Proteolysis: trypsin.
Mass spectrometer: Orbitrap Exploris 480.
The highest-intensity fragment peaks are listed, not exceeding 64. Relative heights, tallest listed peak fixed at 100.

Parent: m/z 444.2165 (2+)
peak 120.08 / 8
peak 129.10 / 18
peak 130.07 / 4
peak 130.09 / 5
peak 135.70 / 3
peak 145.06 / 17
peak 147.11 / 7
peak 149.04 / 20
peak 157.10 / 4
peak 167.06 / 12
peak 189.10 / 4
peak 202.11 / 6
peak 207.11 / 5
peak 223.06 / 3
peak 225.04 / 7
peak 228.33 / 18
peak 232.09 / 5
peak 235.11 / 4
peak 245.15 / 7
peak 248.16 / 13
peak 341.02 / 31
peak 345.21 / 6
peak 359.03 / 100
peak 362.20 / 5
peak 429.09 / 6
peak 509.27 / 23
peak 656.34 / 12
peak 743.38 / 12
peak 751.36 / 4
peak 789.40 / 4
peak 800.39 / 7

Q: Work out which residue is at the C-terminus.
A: It is lysine (K).

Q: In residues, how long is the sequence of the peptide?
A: 8 residues.

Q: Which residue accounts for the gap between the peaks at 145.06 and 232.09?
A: Difference 87.03, in line with serine (S) (residue mass 87.03).

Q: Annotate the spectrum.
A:
m/z 509.27: y4
m/z 129.10: y1-H2O
m/z 145.06: b2
m/z 248.16: y2
m/z 656.34: y5
m/z 743.38: y6
m/z 120.08: F immonium
m/z 147.11: y1
m/z 800.39: y7
m/z 130.09: y1-NH3
m/z 232.09: b3
m/z 362.20: y3

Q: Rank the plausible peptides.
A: SGSFFNTK
Match probability: 99%

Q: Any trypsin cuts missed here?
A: Zero missed sites.

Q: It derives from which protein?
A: Heme-repressible hemoglobin-binding protein (hgpA, A0AAX2J340), residues 595 to 602.

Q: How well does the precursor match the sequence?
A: We calculate m/z 444.2165, so the error is 0.0 ppm.